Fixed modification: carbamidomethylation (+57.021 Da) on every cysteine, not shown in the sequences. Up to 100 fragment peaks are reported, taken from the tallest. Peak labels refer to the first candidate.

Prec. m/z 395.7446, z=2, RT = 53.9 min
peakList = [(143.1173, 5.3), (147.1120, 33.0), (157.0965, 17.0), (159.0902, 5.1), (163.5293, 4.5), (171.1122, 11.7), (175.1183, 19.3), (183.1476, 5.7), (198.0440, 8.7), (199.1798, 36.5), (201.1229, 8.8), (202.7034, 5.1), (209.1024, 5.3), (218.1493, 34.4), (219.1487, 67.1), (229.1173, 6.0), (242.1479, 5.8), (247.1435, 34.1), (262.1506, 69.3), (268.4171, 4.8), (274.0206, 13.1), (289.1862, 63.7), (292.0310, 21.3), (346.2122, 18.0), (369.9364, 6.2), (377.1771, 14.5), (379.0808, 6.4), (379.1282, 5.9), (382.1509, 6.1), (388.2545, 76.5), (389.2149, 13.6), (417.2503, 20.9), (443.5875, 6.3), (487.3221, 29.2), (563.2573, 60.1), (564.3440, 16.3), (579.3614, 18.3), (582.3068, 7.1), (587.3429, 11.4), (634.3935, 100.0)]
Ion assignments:
147.1120 → y1
218.1493 → y2
289.1862 → y3
388.2545 → y4
487.3221 → y5
634.3935 → y6
157.0965 → b2
201.1229 → y2-17
143.1173 → internal VA-28
171.1122 → internal VA
219.1487 → internal VF-28
242.1479 → internal VAA
247.1435 → internal VF
346.2122 → internal VFV
417.2503 → internal FVVA
Possible peptides:
* GVFVVAAK (firm)
Formula: C38H63N9O9
Precursor error: -0.3 ppm
Matched intensity: 58%
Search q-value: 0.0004
Species: Homo sapiens
Residues the ladder does not order: G1-V2

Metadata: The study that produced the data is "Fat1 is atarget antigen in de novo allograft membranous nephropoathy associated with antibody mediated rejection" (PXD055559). Source organism: Homo sapiens. Sample details: material: kidney allograft glomeruli (laser-microdissected, FFPE). The protease here was trypsin. Spectra from Q Exactive.